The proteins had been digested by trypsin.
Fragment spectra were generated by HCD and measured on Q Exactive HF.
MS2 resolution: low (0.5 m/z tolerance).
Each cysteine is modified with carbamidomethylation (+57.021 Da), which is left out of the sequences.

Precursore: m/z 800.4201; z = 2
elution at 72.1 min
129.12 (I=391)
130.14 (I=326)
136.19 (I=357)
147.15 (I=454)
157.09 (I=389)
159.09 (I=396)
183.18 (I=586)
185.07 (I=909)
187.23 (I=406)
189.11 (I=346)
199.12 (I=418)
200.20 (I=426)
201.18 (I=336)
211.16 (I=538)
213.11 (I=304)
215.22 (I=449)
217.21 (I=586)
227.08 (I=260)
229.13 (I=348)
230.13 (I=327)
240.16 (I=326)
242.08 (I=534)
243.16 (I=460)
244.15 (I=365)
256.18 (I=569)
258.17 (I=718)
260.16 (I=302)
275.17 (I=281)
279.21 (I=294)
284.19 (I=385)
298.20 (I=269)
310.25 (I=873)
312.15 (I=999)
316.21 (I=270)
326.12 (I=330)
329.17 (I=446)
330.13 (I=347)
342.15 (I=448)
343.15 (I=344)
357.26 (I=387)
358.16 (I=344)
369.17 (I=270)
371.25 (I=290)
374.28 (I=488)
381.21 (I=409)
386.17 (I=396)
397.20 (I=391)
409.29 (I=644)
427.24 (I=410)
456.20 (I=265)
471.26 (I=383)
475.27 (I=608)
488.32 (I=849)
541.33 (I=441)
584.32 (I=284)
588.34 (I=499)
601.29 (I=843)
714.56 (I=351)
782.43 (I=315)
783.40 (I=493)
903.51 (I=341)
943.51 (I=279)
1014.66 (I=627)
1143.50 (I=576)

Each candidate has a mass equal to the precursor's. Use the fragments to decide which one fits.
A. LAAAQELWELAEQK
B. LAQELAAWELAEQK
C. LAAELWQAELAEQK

A
Totals of matched b and y ions: 8 for A, 6 for B and 6 for C.

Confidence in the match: confident
Marked peaks:
ion	m/z
y1 +K	147.15
y2 +Q	275.17
y4 +AE	475.27
y5 +L	588.34
y7 +WE	903.51
b2 +LA	185.07
b3 +A	256.18
b6 +AQE	584.32
y1-H2O	129.12
a2	157.09
imm. W	159.09